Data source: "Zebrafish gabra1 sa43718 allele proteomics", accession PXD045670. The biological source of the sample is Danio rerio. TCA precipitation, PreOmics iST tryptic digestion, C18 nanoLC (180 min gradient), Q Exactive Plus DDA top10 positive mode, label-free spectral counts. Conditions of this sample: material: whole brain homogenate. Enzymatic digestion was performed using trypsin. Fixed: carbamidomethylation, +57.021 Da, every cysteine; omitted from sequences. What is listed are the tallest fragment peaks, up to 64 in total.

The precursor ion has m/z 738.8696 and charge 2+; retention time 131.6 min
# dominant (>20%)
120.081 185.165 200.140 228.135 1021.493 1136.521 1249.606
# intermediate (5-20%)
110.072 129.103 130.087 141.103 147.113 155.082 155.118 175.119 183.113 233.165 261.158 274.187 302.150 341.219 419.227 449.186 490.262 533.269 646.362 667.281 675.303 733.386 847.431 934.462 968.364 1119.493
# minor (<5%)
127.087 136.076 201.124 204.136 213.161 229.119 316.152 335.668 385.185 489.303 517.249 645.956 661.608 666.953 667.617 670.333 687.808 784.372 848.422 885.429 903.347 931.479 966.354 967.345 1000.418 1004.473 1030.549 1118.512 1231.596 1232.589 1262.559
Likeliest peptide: NILDSSNSGVSEVR (firm)
Mods: none
Chemical formula: C59H101N19O25
Theoretical neutral mass: 1475.7216 Da
Error: +2.1 ppm
Explained intensity: 58%
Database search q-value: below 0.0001
Protein: Alpha-crystallin A chain isoform X1 (cryaa, A0AC58J9L9)
Position in protein: 53-66
Measured neutral mass: 1475.725 Da
Residues whose order the peaks leave open: N1-I2, S8-V10, S11-E12
Labelled peaks: 175.119 y1, 200.140 a2, 201.124 internal LD-CO, 228.135 b2, 229.119 internal LD, 274.187 y2, 316.152 internal LDS, 341.219 b3, 490.262 y4, 733.386 y7, 847.431 y8, 934.462 y9, 1004.473 y10-NH3, 1021.493 y10, 1118.512 y11-H2O, 1119.493 y11-NH3, 1136.521 y11, 1231.596 y12-H2O, 1232.589 y12-NH3, 1249.606 y12
Further peaks fit a co-eluting peptide: VIPGFM[+15.9949]CQGGDFTNHNGTGGK (3+), giving 147.113 y1, 204.136 y2, 213.161 b2, 261.158 y3, 419.227 y5, 533.269 y6, 670.333 y7, 784.372 y8